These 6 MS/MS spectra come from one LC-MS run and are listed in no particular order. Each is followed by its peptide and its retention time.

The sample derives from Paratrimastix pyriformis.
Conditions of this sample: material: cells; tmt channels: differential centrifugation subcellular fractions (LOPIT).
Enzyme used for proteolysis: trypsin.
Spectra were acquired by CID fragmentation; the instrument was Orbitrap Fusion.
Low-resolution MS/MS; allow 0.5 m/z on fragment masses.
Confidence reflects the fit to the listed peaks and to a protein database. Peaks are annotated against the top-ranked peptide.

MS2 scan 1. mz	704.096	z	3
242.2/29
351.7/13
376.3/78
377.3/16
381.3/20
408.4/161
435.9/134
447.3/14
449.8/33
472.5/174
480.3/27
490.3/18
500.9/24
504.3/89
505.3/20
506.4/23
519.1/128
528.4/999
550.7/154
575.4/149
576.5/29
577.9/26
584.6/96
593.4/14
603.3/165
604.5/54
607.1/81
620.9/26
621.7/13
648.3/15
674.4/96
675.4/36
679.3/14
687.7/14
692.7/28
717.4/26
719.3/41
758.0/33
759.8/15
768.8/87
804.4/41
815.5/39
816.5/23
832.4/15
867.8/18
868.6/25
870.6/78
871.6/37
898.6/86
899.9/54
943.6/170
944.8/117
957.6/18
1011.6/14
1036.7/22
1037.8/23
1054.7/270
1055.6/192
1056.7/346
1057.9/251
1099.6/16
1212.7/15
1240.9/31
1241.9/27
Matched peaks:
* 376.3 = y1
* 377.3 = y1 isotope
* 408.4 = b5^2
* 435.9 = y6^2
* 472.5 = b6^2
* 490.3 = b2
* 504.3 = y2
* 505.3 = y2 isotope
* 519.1 = y8-18^2
* 575.4 = y3
* 576.5 = y3 isotope
* 584.6 = y9^2
* 603.3 = b3
* 620.9 = b9^2
* 674.4 = y4 or a4
* 768.8 = b12^2
* 815.5 = b5
* 816.5 = b5 isotope
* 870.6 = y6
* 871.6 = y6 isotope
* 943.6 = b6
* 944.8 = b6 isotope
* 957.6 = y7
* 1036.7 = y8-18
* 1054.7 = y8
* 1055.6 = y8 isotope
* 1056.7 = b7
* 1240.9 = b9
* 1241.9 = b9 isotope
Candidate sequences: {"[+229.1629]-EMIVLQLPSPVVAQK[+229.1629]": "secure"}
Retention time: 140.9 min

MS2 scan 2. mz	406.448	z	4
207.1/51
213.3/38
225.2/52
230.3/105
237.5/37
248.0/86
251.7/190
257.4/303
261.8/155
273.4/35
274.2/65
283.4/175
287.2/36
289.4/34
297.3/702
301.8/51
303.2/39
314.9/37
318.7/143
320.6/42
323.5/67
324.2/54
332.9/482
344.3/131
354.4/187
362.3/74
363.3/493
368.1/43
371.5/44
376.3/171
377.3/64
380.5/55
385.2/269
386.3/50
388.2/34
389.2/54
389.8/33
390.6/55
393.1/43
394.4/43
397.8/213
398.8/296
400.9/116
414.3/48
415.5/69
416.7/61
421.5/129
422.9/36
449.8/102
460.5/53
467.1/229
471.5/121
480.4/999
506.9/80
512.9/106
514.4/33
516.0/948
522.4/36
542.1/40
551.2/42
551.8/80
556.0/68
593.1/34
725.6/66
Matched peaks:
* 225.2 = b2
* 257.4 = y2^2
* 261.8 = b4^2
* 297.3 = b5^2
* 332.9 = b6^2
* 344.3 = y7^3 or b3-18
* 362.3 = b3
* 363.3 = y4^2
* 376.3 = y1
* 398.8 = y5^2
* 421.5 = y9^3
* 449.8 = b8^2
* 467.1 = y10^3
* 471.5 = y6-18^2
* 480.4 = y6^2
* 512.9 = y11^3
* 516.0 = y7^2
* 551.8 = y8^2
* 593.1 = b5
Candidate sequences: {"SHHC[+57.0215]AAYAPDHK[+229.1629]": "secure"}
Retention time: 25.9 min

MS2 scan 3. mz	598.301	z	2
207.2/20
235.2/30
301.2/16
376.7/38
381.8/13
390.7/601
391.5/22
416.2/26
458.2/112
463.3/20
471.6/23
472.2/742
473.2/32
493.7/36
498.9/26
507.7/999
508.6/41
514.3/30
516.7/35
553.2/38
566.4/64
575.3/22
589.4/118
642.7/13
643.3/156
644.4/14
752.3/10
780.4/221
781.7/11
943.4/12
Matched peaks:
* 235.2 = y2-18
* 390.7 = b5^2
* 416.2 = y3
* 472.2 = b6^2
* 507.7 = b7^2
* 514.3 = b3
* 553.2 = y4
* 589.4 = precursor-18^2
* 643.3 = b4
* 644.4 = b4 isotope
* 780.4 = b5
* 943.4 = b6
Candidate sequences: {"[+229.1629]-NGLEHYAY": "secure"}
Retention time: 66.8 min

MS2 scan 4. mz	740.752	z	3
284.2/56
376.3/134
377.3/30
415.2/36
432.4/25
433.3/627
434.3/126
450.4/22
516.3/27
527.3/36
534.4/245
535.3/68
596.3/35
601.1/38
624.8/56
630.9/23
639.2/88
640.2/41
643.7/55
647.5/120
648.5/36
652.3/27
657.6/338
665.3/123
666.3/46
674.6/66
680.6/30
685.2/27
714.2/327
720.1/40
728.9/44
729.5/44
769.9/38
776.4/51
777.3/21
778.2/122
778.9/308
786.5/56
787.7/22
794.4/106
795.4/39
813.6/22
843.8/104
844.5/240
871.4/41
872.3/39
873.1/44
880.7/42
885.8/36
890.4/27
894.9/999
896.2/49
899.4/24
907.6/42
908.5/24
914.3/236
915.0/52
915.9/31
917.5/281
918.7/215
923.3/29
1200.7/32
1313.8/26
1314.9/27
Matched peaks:
* 376.3 = y1
* 377.3 = y1 isotope
* 433.3 = y2
* 434.3 = y2 isotope
* 527.3 = b3
* 534.4 = y3
* 535.3 = y3 isotope
* 652.3 = y10^2
* 657.6 = b11^2
* 665.3 = y4
* 666.3 = y4 isotope
* 714.2 = b12^2
* 776.4 = y5-18
* 777.3 = y5-18 isotope
* 778.2 = b13^2
* 786.5 = b6
* 787.7 = b6 isotope
* 794.4 = y5
* 795.4 = y5 isotope
* 843.8 = b14^2
* 894.9 = b15^2
* 907.6 = y6
* 908.5 = y6 isotope
* 914.3 = b16-18^2
* 917.5 = b7
* 1200.7 = b10
* 1313.8 = b11
Candidate sequences: {"[+229.1629]-ALLSATMPADILEMTGK[+229.1629]": "secure"}
Retention time: 157.4 min

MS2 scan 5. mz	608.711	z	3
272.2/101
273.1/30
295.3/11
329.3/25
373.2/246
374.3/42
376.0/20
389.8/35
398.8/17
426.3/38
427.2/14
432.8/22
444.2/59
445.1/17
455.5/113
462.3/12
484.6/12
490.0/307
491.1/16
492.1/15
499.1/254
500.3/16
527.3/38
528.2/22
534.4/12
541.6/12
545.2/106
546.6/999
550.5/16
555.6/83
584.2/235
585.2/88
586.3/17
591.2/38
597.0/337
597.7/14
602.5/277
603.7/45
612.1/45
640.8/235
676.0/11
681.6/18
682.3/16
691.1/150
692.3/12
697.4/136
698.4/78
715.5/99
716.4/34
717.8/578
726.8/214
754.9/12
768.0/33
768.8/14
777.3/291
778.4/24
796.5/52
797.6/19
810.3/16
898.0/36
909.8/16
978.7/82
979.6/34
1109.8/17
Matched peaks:
* 272.2 = y2
* 373.2 = y3
* 374.3 = y3 isotope
* 426.3 = y4-18
* 427.2 = y4-18 isotope
* 444.2 = y4
* 445.1 = y4 isotope
* 455.5 = b7^2
* 490.0 = b8-18^2
* 499.1 = b8^2 or b3
* 527.3 = y5-18
* 545.2 = y5
* 546.6 = b9-18^2
* 555.6 = b9^2
* 584.2 = y6-18
* 585.2 = y6-18 isotope
* 602.5 = y6
* 612.1 = b10^2
* 640.8 = b11^2
* 691.1 = b12^2
* 697.4 = y7-18
* 715.5 = y7
* 716.4 = y7 isotope
* 717.8 = b13-18^2
* 726.8 = b13^2
* 768.0 = b14-18^2
* 777.3 = b14^2
* 796.5 = b6
* 797.6 = b6 isotope
* 978.7 = b8-18
* 979.6 = b8-18 isotope
Candidate sequences: {"[+229.1629]-AVVPSLISLIGTATPR": "secure"}
Retention time: 155.0 min

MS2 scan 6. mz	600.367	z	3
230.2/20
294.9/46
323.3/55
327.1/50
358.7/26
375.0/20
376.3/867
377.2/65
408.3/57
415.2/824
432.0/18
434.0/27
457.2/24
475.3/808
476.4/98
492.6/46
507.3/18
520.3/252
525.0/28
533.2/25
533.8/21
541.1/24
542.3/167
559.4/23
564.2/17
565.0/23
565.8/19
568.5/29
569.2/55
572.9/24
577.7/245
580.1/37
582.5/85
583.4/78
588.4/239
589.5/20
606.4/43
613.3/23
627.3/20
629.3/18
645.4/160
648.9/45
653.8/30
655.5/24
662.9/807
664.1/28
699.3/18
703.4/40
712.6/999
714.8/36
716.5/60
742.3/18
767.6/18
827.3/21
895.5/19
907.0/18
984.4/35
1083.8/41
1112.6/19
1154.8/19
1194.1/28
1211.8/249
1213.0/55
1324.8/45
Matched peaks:
* 323.3 = y4^2
* 358.7 = y5^2
* 376.3 = y1
* 377.2 = y1 isotope
* 408.3 = y6^2
* 475.3 = y2
* 476.4 = y2 isotope
* 542.3 = b6
* 572.9 = y9^2
* 577.7 = b12^2
* 588.4 = y3
* 589.5 = y3 isotope
* 606.4 = b13^2
* 645.4 = y4
* 655.5 = b7
* 662.9 = b14^2
* 703.4 = b15-18^2
* 712.6 = b15^2
* 716.5 = y5
* 984.4 = b10
* 1211.8 = b13
* 1213.0 = b13 isotope
* 1324.8 = b14
Candidate sequences: {"TNGVGLLETVVAGLVK[+229.1629]": "secure"}
Retention time: 164.2 min